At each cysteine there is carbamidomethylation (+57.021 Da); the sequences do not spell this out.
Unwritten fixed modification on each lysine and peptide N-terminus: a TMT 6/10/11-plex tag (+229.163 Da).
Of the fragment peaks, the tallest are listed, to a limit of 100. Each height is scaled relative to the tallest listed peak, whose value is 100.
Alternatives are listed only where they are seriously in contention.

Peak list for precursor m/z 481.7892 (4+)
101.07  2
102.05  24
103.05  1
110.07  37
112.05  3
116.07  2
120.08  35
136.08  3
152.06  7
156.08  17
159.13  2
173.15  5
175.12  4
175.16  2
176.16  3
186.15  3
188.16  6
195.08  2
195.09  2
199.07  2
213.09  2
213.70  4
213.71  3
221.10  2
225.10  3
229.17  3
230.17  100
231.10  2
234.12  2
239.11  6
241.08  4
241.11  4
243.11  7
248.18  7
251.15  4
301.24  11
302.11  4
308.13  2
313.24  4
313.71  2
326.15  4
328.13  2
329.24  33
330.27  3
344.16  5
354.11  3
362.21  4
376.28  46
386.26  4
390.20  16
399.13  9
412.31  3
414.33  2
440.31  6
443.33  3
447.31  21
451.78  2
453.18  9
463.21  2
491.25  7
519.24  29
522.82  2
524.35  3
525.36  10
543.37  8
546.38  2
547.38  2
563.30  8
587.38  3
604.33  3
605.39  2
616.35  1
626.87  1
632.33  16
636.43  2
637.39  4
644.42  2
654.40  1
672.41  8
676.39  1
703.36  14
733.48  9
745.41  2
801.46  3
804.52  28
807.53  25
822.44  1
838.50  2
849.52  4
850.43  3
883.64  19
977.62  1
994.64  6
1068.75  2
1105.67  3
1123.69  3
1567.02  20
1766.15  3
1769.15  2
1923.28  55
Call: VITEEEKNFK
Assignment confidence: confident
Elemental formula: C79[13C]12H149N16[15N]3O25 | Precursor error: -0.5 ppm | Matched intensity: 36% | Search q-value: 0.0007 | Species: Homo sapiens | Measured neutral mass: 1923.128 Da | Order not fixed by the main ion series: I2-T3, N8-F9
Annotated peaks: intact tag = 230.17; y(1) = 376.28; imm(F) = 120.08; b(1) = 329.24; imm(E) = 102.05; a(1) = 301.24; b(3)-H2O = 525.36; b(4) = 672.41; b(3) = 543.37; y(4) = 994.64; y(3) = 637.39; y(5)-H2O = 1105.67; y(5) = 1123.69; b(5) = 801.46; a(4) = 644.42; a(2) = 414.33; b(4)-H2O = 654.40; y(6)^2 = 626.87; y(4)-NH3 = 977.62

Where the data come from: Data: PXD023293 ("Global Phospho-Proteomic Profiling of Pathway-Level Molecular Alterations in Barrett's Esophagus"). Source species: Homo sapiens. Experimental condition: material: esophageal biopsy; multiplexed: Barrett's esophagus, paired adjacent normal and non-Barrett's control biopsies. Cleaved with trypsin. Spectra from Q Exactive HF-X. Multiply charged fragments may be listed at their singly charged m/z, since the data were charge-deconvoluted.